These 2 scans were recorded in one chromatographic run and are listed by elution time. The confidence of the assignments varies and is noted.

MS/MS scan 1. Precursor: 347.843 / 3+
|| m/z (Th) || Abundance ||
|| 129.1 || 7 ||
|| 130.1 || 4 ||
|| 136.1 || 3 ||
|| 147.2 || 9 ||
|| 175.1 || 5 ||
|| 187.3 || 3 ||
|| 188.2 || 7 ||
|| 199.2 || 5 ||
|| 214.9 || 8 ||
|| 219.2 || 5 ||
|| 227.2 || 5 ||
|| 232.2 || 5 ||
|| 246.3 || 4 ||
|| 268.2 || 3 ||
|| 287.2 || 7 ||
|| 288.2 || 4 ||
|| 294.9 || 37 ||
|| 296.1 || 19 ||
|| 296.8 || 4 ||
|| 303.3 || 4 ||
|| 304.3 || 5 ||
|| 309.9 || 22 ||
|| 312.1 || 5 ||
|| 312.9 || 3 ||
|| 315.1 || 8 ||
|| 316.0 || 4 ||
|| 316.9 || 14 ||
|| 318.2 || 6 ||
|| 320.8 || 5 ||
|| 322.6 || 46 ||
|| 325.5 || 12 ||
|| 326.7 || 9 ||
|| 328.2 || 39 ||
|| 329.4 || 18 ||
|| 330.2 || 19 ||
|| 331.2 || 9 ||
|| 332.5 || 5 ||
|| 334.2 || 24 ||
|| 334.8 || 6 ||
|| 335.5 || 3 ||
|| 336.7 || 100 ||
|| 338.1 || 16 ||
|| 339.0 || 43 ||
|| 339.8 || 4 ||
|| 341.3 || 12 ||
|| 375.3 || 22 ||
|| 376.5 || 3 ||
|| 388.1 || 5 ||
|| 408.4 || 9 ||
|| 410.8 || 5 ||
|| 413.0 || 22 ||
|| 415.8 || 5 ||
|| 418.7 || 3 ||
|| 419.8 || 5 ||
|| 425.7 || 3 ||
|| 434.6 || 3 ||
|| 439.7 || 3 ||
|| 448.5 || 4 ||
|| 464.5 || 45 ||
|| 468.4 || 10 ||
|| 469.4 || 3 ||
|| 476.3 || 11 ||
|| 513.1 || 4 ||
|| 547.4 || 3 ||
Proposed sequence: NPRPSDPMK (tentative, 45%) or other (tentative, 55%)
Peak annotations:
| m/z | ion |
|---|---|
| 464.5 | y8^2 |
| 334.2 | b6^2 |
| 375.3 | y3 |
| 338.1 | y6^2 |
| 147.2 | y1 |
| 376.5 | y3 isotope |

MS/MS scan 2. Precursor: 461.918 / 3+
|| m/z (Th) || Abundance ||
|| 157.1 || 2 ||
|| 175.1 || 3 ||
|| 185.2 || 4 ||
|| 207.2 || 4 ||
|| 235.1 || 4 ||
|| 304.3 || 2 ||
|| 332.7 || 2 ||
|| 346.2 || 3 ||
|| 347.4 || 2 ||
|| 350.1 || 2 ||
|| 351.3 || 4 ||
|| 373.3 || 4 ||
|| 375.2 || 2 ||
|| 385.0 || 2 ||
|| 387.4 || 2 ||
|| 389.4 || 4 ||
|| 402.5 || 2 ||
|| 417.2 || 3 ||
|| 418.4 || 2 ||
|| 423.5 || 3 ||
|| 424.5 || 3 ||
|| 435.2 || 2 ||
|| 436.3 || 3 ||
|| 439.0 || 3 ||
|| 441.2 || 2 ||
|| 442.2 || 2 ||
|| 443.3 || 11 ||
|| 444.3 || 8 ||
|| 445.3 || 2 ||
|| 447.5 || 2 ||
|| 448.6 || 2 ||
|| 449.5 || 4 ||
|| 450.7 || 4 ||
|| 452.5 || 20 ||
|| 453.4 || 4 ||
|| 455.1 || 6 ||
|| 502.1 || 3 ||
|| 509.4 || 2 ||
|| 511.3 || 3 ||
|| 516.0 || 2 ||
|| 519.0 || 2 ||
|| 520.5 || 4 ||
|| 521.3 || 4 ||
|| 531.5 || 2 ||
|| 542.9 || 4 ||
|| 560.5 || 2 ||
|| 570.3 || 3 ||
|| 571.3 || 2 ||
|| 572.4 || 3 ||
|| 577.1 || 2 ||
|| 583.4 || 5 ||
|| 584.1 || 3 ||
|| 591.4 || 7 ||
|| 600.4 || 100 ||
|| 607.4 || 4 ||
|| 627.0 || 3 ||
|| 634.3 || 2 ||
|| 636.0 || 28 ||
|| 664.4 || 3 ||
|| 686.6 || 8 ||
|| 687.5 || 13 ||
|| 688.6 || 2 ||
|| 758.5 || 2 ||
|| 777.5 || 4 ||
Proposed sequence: MEKMDTKFLLK (doubtful, 35%) or other (leaning, 65%)
Peak annotations:
| m/z | ion |
|---|---|
| 389.4 | b3 |

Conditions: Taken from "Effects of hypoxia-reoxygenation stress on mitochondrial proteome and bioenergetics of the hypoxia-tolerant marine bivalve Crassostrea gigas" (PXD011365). Sampled organism(s): Magallana gigas. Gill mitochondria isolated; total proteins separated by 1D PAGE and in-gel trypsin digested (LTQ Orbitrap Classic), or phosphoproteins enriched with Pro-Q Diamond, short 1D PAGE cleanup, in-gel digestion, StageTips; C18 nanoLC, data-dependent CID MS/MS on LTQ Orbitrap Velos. Protein cleavage by trypsin. Fragmentation by CID. Fragment masses are of low resolution, good to about 0.5 m/z.